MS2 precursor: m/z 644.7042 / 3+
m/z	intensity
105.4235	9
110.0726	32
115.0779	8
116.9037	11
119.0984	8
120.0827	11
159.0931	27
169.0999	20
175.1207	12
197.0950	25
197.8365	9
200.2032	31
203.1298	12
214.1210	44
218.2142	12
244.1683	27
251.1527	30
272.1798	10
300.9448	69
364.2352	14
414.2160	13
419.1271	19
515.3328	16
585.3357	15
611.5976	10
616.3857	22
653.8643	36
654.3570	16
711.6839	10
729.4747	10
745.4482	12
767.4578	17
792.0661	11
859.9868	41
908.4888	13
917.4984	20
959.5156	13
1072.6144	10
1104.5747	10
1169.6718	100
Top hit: VNWILHPLDDLTNILR, 99%
Elemental formula: C89H142N24O24
Monoisotopic mass: 1931.0629 Da
Precursor error: +14.4 ppm
Backbone bonds with an ion: 9 of 15
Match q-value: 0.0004
Order taken from the database: V1-N2, W3-L5, N13-L15
Labelled peaks:
- 110.0726: immonium H
- 159.0931: immonium W
- 175.1207: y1
- 197.0950: b2-17
- 214.1210: b2
- 251.1527: int LH
- 364.2352: int ILH
- 414.2160: int NWI
- 515.3328: y4
- 585.3357: y10^2
- 616.3857: y5
- 653.8643: y11^2
- 729.4747: y6
- 859.9868: y14^2
- 908.4888: y15-17^2
- 959.5156: y8
- 1072.6144: y9
- 1169.6718: y10

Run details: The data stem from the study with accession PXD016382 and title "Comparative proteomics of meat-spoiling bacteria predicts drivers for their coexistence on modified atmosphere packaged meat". Sample details: material: bacterial cells; medium: meat simulation medium; time: exponential growth phase. Protease for the digest: trypsin. MS2 spectra: HCD, acquired on Q Exactive HF-X.